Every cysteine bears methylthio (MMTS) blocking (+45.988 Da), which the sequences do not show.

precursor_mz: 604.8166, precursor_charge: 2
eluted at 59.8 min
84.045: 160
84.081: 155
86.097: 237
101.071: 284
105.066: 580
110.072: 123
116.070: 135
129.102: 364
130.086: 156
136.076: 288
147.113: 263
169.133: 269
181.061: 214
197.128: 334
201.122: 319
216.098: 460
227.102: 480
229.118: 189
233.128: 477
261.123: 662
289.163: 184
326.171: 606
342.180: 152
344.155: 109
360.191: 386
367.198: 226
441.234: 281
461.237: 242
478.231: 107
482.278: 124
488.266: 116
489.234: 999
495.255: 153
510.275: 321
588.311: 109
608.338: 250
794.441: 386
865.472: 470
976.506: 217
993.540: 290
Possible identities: {"SQQASVLQGYK": "near certain, 99%"}
Modified residues: none
Chemical formula: C52H85N15O18
Calculated monoisotopic mass: 1207.6197 Da
Precursor mass error: -0.9 ppm
Share of listed intensity explained: 39%
Taxon: Homo sapiens
Measured neutral mass: 1207.619 Da
Peak assignments:
m/z 147.113: y1
m/z 367.198: y3
m/z 495.255: y4
m/z 608.338: y5
m/z 794.441: y7
m/z 865.472: y8
m/z 993.540: y9
m/z 216.098: b2
m/z 344.155: b3
m/z 129.102: y1-H2O
m/z 130.086: y1-NH3
m/z 478.231: y4-NH3
m/z 976.506: y9-NH3
m/z 488.266: y9-H2O^2
m/z 84.045: immonium Q-NH3
m/z 84.081: immonium K-NH3
m/z 86.097: immonium L/I
m/z 101.071: immonium Q
m/z 136.076: immonium Y

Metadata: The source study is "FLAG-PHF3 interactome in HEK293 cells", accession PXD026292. The material is from Homo sapiens. The sample: strain: HEK293T; material: cells (anti-FLAG immunoprecipitate); treatment: empty vector control; time: 48 h after transfection; extract: glycine eluate, trypsin digest. Digestion of the proteins employed trypsin. Acquisition details: instrument Q Exactive, fragmentation HCD.